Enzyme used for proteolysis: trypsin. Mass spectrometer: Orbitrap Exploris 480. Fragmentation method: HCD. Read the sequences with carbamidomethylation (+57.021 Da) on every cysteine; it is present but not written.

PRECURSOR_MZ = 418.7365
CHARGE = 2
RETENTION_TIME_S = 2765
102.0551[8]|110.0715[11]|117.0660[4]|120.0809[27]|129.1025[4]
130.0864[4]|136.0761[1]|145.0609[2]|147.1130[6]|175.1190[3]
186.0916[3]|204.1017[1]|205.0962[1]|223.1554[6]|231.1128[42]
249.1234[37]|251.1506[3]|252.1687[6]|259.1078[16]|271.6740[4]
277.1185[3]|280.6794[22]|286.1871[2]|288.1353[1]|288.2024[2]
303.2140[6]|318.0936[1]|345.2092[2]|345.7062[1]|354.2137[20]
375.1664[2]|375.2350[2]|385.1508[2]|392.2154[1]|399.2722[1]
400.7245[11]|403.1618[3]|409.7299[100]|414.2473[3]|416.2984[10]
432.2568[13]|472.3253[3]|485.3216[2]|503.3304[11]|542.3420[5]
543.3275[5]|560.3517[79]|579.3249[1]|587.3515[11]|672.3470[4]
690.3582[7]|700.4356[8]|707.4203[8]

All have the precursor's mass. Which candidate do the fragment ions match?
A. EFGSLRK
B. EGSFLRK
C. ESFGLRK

Candidate A, EFGSLRK. Matched b and y ions by option: 11 for A, 6 for B and 6 for C.

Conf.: 0.99
Fragment annotation:
mz,ion
102.0551,a1
117.0660,internal GS-28
120.0809,immonium F
129.1025,y1-18
130.0864,y1-17
145.0609,internal GS
147.1130,y1
205.0962,internal FG
249.1234,a2
252.1687,y4(2+)
259.1078,b2-18
271.6740,y5-18(2+)
277.1185,b2
280.6794,y5(2+)
286.1871,y2-17
303.2140,y2
345.2092,y6-18(2+)
354.2137,y6(2+)
399.2722,y3-17
403.1618,b4-18
409.7299,precursor-18(2+)
414.2473,internal GSLR
416.2984,y3
485.3216,y4-18
503.3304,y4
542.3420,y5-18
543.3275,y5-17
560.3517,y5
672.3470,b6-18
690.3582,b6
707.4203,y6